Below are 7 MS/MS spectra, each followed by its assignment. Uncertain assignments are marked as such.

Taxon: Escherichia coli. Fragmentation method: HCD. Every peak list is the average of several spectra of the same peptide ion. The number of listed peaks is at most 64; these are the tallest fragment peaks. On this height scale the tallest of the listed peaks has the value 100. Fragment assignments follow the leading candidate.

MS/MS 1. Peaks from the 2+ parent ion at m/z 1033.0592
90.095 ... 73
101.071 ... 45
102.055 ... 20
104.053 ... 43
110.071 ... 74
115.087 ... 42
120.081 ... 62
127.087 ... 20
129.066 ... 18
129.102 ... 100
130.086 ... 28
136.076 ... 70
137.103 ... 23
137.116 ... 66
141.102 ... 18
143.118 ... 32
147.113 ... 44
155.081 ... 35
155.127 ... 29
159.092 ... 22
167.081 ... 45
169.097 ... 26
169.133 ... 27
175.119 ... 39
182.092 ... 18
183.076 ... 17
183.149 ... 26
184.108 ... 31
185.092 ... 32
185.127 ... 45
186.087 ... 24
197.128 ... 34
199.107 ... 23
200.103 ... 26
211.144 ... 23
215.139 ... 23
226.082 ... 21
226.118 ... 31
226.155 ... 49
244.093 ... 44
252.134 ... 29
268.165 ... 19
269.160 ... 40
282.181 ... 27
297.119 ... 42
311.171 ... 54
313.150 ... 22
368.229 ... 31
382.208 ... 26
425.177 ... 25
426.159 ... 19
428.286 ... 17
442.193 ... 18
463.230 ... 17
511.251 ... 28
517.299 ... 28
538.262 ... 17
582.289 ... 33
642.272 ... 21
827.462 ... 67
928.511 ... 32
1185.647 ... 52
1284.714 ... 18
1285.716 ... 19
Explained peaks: 102.055 is immonium E; 104.053 is immonium M; 129.102 is y1-H2O; 130.086 is y1-NH3; 143.118 is a2; 147.113 is y1; 517.299 is y5; 827.462 is y8; 928.511 is y9; 1185.647 is y12; 1284.714 is y13; 1285.716 is y13 isotope
Sequences that fit:
1. GLM[+43.0058]PNPKVGTVTPNVAEAVK, probability 90%
Monoisotopic mass: 2064.1038 Da
Explained intensity: 22%
Order not shown by the fragments: G1-K7, G9-V11, P13-V15, A16-V19

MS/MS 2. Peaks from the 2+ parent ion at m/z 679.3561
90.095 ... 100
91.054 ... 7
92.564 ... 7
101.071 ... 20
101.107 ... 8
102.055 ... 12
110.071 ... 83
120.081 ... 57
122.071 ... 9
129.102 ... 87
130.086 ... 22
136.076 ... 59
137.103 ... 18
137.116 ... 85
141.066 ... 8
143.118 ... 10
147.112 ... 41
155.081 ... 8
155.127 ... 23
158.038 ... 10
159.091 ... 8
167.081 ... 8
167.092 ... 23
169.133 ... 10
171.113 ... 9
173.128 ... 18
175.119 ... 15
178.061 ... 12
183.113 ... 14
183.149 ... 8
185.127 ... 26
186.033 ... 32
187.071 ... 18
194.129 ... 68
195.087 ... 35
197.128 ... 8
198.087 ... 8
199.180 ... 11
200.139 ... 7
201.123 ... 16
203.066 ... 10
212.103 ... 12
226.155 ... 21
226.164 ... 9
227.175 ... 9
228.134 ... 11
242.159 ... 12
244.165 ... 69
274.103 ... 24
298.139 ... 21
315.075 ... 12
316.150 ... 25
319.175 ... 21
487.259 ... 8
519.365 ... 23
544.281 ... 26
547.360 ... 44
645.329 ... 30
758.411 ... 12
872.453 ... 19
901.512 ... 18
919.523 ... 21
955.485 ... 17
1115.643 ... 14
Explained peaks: 137.116 is y1-H2O; 155.127 is y1; 173.128 is a2; 183.113 is b2-H2O; 201.123 is b2; 242.159 is y2; 298.139 is b3-H2O; 316.150 is b3; 487.259 is y5; 544.281 is y6; 645.329 is y7; 758.411 is y8; 872.453 is y9
Sequences that fit:
1. LSDAVNLTGGTSSK[+8.0142], probability 90%
Monoisotopic mass: 1356.6976 Da
Explained intensity: 20%
Order not shown by the fragments: L1-S2, A4-V5, G10-S12

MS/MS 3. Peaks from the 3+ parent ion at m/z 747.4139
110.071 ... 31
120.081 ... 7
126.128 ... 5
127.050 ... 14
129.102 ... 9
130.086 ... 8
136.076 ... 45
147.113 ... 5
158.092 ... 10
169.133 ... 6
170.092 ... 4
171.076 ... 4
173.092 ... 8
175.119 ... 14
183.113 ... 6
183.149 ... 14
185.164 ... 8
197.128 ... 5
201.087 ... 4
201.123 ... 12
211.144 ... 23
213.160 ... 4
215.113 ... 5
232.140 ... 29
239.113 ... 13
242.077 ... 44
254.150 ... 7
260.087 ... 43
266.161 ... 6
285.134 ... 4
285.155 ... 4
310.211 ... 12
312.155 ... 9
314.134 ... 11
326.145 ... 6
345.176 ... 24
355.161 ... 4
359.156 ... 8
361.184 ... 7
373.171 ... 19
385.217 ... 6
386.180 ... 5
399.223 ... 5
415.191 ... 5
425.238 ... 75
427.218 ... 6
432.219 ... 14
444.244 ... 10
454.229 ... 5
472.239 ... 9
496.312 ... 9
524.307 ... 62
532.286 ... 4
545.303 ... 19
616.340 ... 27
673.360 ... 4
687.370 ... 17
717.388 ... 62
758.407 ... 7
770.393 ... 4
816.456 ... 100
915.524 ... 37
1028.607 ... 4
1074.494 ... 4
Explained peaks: 120.081 is immonium F; 158.092 is y1-NH3; 175.119 is y1; 215.113 is y2-NH3; 232.140 is y2; 242.077 is int GSD-H2O; 260.087 is int GSD; 361.184 is y3; 373.171 is int GSDL; 399.223 is int GDII; 415.191 is y4-NH3; 432.219 is y4; 545.303 is y5; 616.340 is y6; 717.388 is y7; 816.456 is y8; 915.524 is y9; 1028.607 is y10
Sequences that fit:
1. IFAGGDIIR[+10.0083]GSDLVVTAIAEGR, probability 90%
Monoisotopic mass: 2239.2200 Da
Explained intensity: 45%
Order not shown by the fragments: I1-D12

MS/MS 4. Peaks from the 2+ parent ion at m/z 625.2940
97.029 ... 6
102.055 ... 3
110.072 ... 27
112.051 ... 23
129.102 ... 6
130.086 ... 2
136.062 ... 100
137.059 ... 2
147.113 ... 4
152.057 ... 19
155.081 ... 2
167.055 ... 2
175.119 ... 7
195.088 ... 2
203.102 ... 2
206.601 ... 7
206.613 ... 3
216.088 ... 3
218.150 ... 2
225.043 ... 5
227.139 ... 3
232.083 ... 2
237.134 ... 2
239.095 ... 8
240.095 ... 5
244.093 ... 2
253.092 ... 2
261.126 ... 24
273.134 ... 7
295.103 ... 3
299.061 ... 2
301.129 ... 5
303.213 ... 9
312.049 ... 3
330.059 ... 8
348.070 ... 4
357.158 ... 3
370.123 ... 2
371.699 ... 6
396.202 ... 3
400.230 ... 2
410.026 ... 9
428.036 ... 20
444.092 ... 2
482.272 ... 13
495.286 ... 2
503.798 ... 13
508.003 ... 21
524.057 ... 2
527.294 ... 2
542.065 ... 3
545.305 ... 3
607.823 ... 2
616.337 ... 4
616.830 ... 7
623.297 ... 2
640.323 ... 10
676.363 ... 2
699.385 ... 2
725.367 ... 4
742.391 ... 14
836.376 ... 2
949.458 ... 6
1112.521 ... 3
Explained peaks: 110.072 is immonium H; 175.119 is y1; 273.134 is a2; 301.129 is b2; 303.213 is y2; 396.202 is b3-H2O; 400.230 is y3-H2O; 836.376 is y7; 949.458 is y8; 1112.521 is y9
Sequences that fit:
1. HYLTDDSDKR, probability 90%
Monoisotopic mass: 1248.5735 Da
Explained intensity: 15%
Order not shown by the fragments: T4-D8

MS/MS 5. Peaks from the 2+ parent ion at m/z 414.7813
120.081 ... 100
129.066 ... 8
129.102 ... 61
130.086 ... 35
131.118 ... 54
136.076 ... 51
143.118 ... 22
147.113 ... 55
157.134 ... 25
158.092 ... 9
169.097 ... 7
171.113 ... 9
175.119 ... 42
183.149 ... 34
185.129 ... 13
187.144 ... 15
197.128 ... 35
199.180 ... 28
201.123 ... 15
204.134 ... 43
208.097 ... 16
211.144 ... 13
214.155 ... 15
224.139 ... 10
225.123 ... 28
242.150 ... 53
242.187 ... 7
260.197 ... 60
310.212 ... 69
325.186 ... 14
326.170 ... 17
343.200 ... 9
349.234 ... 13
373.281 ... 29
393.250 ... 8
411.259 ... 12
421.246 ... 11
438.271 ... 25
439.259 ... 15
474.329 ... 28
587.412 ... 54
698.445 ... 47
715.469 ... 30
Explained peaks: 129.102 is y1-H2O; 130.086 is y1-NH3; 147.113 is y1; 214.155 is a2; 224.139 is b2-H2O; 225.123 is b2-NH3; 242.150 is b2; 242.187 is y2-H2O; 260.197 is y2; 325.186 is int QLT-H2O; 343.200 is int QLT; 349.234 is y6-H2O++; 373.281 is y3; 438.271 is b4-H2O; 439.259 is b4-NH3; 474.329 is y4; 587.412 is y5; 698.445 is y6-NH3; 715.469 is y6
Sequences that fit:
1. IQLTLLK, probability 99%
Monoisotopic mass: 827.5480 Da
Explained intensity: 47%
Order not shown by the fragments: none

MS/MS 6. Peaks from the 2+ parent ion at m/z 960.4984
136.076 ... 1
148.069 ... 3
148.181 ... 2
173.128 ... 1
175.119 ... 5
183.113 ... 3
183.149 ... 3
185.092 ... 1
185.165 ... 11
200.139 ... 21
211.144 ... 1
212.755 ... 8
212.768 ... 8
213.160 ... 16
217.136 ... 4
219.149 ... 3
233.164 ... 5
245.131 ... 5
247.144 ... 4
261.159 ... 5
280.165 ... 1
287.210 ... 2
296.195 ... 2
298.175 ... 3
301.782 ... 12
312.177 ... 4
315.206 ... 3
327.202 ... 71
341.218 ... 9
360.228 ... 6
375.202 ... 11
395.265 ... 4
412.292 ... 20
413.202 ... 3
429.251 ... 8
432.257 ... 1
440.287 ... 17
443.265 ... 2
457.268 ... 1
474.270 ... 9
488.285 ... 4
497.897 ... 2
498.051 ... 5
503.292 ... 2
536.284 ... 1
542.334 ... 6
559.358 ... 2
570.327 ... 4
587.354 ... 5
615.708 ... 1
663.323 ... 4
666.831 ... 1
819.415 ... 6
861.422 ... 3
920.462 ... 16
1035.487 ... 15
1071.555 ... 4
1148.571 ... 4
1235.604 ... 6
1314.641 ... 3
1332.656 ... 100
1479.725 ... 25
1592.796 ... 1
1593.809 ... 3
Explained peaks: 175.119 is y1; 185.092 is int PS; 185.165 is a2; 213.160 is b2; 280.165 is int PSI-H2O; 298.175 is int PSI; 327.202 is b3; 341.218 is int LNI; 412.292 is a4; 413.202 is int PSID; 432.257 is y4; 440.287 is b4; 503.292 is y5; 570.327 is b5-H2O; 663.323 is y6; 666.831 is y13++; 819.415 is y8; 920.462 is y9; 1035.487 is y10; 1148.571 is y11; 1235.604 is y12; 1314.641 is y13-H2O; 1332.656 is y13
Sequences that fit:
1. VLNIF[+0.9840]PSIDTGVC[+57.0215]AASVR, probability 99%
Monoisotopic mass: 1918.9822 Da
Explained intensity: 61%
Order not shown by the fragments: V1-L2, G11-V12, A15-V17

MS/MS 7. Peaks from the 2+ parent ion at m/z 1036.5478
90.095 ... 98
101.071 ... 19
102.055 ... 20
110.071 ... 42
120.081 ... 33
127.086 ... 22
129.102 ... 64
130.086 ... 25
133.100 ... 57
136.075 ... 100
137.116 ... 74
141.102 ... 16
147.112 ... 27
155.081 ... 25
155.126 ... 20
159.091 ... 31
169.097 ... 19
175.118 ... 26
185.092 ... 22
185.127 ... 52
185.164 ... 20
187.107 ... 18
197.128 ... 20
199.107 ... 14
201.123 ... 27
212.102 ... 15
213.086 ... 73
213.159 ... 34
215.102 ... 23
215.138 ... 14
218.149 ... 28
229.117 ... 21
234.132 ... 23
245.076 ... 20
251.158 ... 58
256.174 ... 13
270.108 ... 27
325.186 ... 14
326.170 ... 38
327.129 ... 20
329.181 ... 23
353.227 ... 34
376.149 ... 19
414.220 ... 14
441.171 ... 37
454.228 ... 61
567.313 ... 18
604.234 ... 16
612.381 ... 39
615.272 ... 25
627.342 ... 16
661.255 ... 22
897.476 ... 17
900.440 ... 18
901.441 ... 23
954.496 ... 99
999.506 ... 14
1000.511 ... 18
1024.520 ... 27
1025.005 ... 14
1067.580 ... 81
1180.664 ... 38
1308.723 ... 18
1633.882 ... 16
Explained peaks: 101.071 is immonium Q; 136.075 is immonium Y; 954.496 is b8-H2O; 1067.580 is b9-H2O
Sequences that fit:
1. AK[+43.0058]YPDLQIIGGNVATAAGAR[+43.0058], probability 50%
2. DFPPSPARM[+15.9949]DALLKAGTLR, probability 15%
3. [+43.0058]-AKYPDLQIIGGNVATAAGAR[+43.0058], probability 5%
4. something unlisted, probability 30%